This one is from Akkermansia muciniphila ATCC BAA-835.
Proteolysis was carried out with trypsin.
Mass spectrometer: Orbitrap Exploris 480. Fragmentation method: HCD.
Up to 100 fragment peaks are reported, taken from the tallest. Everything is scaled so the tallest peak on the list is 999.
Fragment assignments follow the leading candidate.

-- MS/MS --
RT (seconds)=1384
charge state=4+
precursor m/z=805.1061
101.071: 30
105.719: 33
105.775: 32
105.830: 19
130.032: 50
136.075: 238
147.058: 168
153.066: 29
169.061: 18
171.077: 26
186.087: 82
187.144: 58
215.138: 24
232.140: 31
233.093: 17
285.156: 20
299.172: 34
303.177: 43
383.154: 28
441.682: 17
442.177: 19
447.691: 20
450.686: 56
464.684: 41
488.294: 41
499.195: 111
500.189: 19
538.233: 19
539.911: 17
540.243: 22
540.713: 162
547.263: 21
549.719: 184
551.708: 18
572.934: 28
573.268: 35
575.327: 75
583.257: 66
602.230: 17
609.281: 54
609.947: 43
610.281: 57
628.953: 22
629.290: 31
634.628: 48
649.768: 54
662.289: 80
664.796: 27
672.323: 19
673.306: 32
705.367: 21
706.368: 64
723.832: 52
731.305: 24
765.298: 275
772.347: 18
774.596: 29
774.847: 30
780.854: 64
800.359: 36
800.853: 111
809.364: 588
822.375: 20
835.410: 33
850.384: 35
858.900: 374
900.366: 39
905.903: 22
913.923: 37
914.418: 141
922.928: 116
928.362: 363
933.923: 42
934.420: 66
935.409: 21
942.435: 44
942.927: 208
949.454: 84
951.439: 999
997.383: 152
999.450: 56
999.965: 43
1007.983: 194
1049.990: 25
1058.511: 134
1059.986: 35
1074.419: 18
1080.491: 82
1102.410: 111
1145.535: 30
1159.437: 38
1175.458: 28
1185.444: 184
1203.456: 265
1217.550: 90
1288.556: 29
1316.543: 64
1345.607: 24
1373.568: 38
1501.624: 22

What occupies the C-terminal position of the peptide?
Arginine, symbol R.

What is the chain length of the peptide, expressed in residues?
28 amino acid residues.

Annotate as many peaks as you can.
232.14 [y(2)], 303.18 [y(3)], 488.29 [y(5)], 575.33 [y(6)], 706.37 [y(7)], 835.41 [y(8)], 949.45 [y(9)], 1080.49 [y(10)], 1217.55 [y(11)], 609.28 [y(11)++], 1345.61 [y(12)], 673.31 [y(12)++], 723.83 [y(13)++], 780.85 [y(14)++], 809.36 [y(15)++], 539.91 [y(15)+++], 858.90 [y(16)++], 572.93 [y(16)+++], 922.93 [y(17)++], 951.44 [y(18)++], 634.63 [y(18)+++], 1007.98 [y(19)++], 672.32 [y(19)+++], 1058.51 [y(20)++], 1145.54 [y(21)++], 547.26 [b(4)], 662.29 [b(5)], 765.30 [b(6)], 383.15 [b(6)++], 928.36 [b(7)], 464.68 [b(7)++], 1102.41 [b(8)], 551.71 [b(8)++], 1203.46 [b(9)], 602.23 [b(9)++], 1316.54 [b(10)], 1373.57 [b(11)], 1501.62 [b(12)], 800.85 [b(13)++], 664.80 [y(12)-NH3++], 772.35 [y(14)-NH3++], 800.36 [y(15)-H2O++], 850.38 [y(16)-NH3++], 913.92 [y(17)-H2O++], 914.42 [y(17)-NH3++], 942.44 [y(18)-H2O++], 942.93 [y(18)-NH3++], 1049.99 [y(20)-NH3++], 1185.44 [b(9)-H2O], 649.77 [b(10)-H2O++], 900.37 [a(7)], 1074.42 [a(8)], 1175.46 [a(9)], 186.09 [int GQ], 187.14 [int TI-CO], 215.14 [int TI], 285.16 [int GQV], 299.17 [int IGQ], 101.07 [immonium Q], 136.08 [immonium Y], 540.24 [y(15)+++ isotope], 573.27 [y(16)+++ isotope]

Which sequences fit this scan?
RFNEDCYC[+71.0371]TIGQVGNTQHMNEMSGKAGR
How sure: very likely

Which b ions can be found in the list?
b4, b5, b6, b7, b8, b9, b10, b11, b12 and b13.

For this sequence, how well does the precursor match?
Taking 805.1062 as the calculated m/z, the error equals -0.1 ppm.

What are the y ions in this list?
y2, y3, y5, y6, y7, y8, y9, y10, y11, y12, y13, y14, y15, y16, y17, y18, y19, y20 and y21.